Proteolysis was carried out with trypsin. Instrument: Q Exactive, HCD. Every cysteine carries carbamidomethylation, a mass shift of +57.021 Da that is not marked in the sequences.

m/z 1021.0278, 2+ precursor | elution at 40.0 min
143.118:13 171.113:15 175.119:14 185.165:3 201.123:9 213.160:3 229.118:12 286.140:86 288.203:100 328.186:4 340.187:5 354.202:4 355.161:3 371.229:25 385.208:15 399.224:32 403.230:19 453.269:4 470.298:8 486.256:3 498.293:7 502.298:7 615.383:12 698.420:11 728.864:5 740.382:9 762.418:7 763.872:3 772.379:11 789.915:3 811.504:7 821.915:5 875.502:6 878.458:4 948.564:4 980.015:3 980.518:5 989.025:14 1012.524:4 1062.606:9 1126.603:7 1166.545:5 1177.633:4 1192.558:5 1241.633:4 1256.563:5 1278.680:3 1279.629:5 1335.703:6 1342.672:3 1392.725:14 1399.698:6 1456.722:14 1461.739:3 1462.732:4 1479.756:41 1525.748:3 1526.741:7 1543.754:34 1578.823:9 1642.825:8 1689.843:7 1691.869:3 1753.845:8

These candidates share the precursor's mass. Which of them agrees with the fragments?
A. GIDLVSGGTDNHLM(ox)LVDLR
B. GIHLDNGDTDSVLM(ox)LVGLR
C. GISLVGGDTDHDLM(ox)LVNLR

GIDLVSGGTDNHLM(ox)LVDLR (A). b and y ions with a match: 25 for A, 5 for B and 9 for C.

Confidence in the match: confident
Explained peaks:
* 175.119 = y1
* 288.203 = y2
* 403.230 = y3
* 502.298 = y4
* 615.383 = y5
* 762.418 = y6
* 875.502 = y7
* 1126.603 = y9
* 1241.633 = y10
* 1342.672 = y11
* 1399.698 = y12
* 1456.722 = y13
* 728.864 = y13++
* 1543.754 = y14
* 772.379 = y14++
* 1642.825 = y15
* 821.915 = y15++
* 878.458 = y16++
* 171.113 = b2
* 286.140 = b3
* 399.224 = b4
* 498.293 = b5
* 1166.545 = b12
* 1279.629 = b13
* 1753.845 = b17
* 698.420 = y6-CH4SO
* 811.504 = y7-CH4SO
* 948.564 = y8-CH4SO
* 1062.606 = y9-CH4SO
* 1177.633 = y10-CH4SO
* 1278.680 = y11-CH4SO
* 1335.703 = y12-CH4SO
* 1392.725 = y13-CH4SO
* 1479.756 = y14-CH4SO
* 1525.748 = y14-H2O
* 1526.741 = y14-NH3
* 740.382 = y14-CH4SO++
* 763.872 = y14-NH3++
* 1578.823 = y15-CH4SO
* 789.915 = y15-CH4SO++
* 1689.843 = b17-CH4SO
* 143.118 = a2
* 371.229 = a4
* 470.298 = a5
* 989.025 = p-CH4SO++
* 185.165 = int(LV-CO)
* 201.123 = int(ID-CO)
* 213.160 = int(LV)
* 229.118 = int(ID)
* 328.186 = int(DLV)